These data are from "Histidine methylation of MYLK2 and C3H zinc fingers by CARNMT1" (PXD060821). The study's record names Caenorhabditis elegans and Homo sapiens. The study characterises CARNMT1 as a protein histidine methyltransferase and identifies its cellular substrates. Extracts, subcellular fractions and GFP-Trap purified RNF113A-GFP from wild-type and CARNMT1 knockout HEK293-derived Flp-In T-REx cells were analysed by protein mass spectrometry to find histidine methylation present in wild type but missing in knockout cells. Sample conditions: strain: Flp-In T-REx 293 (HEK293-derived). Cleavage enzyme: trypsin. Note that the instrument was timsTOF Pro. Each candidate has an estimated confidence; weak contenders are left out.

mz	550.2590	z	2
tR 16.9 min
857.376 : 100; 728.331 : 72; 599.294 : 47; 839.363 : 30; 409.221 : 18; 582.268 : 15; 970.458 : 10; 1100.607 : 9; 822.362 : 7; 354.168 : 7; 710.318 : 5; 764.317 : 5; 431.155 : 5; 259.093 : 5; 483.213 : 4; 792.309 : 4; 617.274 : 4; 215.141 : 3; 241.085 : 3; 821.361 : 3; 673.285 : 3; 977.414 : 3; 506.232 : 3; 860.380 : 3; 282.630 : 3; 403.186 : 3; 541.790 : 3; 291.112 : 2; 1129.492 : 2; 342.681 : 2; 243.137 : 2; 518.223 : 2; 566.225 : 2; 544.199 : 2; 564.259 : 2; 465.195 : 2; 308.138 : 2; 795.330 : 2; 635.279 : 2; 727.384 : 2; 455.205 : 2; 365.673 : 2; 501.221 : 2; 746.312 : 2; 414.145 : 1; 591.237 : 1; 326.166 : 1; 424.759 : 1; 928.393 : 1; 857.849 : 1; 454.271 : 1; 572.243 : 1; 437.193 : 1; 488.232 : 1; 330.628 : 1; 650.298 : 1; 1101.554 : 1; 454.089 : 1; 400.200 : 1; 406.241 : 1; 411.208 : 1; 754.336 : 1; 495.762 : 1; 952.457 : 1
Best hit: ELEEW[+3.9949]YAR
How sure: highly likely
Chemical formula: C49H70N12O17; Intensity explained: 75%; Bonds covered: 5 of 7; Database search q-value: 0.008; Protein match: Clathrin light chain A (CLTA, P09496); Residues: 142-149; Taxon: Homo sapiens; Measured neutral mass: 1098.503 Da; Order taken from the database: Y6-R8
Annotated peaks:
215.141 → a2
243.137 → b2
259.093 → internal EE
354.168 → b3-H2O
409.221 → y3
483.213 → b4-H2O
501.221 → b4
582.268 → y4-NH3
599.294 → y4
673.285 → b5-H2O
710.318 → y5-H2O
728.331 → y5
839.363 → y6-H2O
857.376 → y6
952.457 → y7-H2O
970.458 → y7